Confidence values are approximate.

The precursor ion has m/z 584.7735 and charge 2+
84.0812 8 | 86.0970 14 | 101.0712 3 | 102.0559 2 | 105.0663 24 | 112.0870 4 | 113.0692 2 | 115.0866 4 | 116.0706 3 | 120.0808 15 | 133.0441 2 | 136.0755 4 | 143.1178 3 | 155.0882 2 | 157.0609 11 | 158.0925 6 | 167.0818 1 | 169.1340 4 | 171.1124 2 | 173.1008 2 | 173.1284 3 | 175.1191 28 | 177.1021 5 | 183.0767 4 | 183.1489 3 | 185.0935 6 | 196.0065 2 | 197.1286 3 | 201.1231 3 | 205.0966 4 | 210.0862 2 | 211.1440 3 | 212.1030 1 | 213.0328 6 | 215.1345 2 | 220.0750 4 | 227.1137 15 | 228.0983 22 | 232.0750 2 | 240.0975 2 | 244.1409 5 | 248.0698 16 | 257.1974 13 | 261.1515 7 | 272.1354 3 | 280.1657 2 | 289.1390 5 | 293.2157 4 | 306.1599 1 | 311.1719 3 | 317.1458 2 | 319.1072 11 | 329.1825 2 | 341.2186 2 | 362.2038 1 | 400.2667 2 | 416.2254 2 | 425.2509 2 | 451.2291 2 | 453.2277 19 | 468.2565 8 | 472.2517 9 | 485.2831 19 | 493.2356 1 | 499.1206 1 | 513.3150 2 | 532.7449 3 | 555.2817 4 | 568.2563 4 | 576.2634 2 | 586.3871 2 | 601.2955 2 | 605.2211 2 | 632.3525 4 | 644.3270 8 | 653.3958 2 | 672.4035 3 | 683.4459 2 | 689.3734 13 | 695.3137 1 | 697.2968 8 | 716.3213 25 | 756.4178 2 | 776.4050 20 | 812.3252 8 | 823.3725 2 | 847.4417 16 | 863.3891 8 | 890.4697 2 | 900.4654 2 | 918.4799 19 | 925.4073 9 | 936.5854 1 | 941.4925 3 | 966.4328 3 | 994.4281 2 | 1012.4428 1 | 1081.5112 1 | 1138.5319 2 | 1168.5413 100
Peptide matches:
* SRIDEDFMR, probability 0.99
Molecular formula: C48H77N15O17S | Calculated monoisotopic mass: 1167.5343 Da | Error: -1.5 ppm | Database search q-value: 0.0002
Matched peaks: 86.0970 = immonium L/I | 102.0559 = immonium E | 112.0870 = immonium R-NH3 | 120.0808 = immonium F | 158.0925 = y1-NH3 | 175.1191 = y1 | 227.1137 = b2-NH3 | 244.1409 = b2 | 306.1599 = y2 | 453.2277 = y3 | 472.2517 = b4 | 532.7449 = y8-NH3 2+ | 568.2563 = y4 | 576.2634 = prec-NH3 2+ | 601.2955 = b5 | 697.2968 = y5 | 716.3213 = b6 | 812.3252 = y6 | 863.3891 = b7 | 925.4073 = y7 | 966.4328 = a8 | 994.4281 = b8 | 1081.5112 = y8 | 1168.5413 = prec

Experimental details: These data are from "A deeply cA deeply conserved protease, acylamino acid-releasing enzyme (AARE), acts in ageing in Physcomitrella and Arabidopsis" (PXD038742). Recorded for this sample: organism: Physcomitrella patens. The peptides come from proteins digested with trypsin. Instrument = Q Exactive.